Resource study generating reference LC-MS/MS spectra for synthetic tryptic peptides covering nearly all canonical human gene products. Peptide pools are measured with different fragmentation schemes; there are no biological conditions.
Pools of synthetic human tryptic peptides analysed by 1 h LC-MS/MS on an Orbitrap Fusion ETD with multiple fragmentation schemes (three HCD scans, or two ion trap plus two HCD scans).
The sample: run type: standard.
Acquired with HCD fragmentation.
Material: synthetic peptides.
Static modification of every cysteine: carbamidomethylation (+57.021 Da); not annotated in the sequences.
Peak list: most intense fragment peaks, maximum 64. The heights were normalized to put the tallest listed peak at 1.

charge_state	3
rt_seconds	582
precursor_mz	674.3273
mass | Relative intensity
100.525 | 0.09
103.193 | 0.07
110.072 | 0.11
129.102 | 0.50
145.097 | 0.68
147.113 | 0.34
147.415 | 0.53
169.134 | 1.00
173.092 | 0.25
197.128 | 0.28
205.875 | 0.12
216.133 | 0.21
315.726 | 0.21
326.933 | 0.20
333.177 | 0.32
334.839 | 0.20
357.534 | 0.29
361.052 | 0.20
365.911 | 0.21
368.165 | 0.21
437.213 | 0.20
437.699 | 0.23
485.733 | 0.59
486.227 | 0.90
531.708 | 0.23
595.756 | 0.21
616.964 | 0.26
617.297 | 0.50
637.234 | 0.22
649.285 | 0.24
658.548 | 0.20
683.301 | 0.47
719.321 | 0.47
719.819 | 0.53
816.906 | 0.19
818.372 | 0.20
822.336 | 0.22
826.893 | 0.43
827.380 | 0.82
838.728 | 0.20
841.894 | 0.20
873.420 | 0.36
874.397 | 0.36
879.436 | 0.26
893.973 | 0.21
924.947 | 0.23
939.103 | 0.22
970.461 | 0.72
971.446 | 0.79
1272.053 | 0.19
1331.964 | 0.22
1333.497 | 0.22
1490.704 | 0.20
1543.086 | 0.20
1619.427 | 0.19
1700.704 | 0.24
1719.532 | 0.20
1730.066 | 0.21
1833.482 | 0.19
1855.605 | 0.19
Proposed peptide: TAPVSKGEGSHPPQNSNGEK
Chance of being right: 90%
Alternatives: n/a
Mods: none
Explained intensity: 33%
Measured neutral mass: 2019.960 Da
Order not fixed by the main ion series: T1-A2, P3-V4, S5-K6, G7-H11, P13-N17, G18-E19
Ions assigned: 110.072: immonium H | 129.102: y1-H2O | 145.097: a2 | 147.113: y1 | 173.092: b2 | 333.177: y3 | 437.213: y8^2 | 485.733: y9^2 | 616.964: y18^3 | 617.297: y18^3+i | 719.321: y14^2 | 719.819: y14^2+i | 818.372: y16-NH3^2 | 826.893: y16^2 | 924.947: y18^2 | 970.461: y9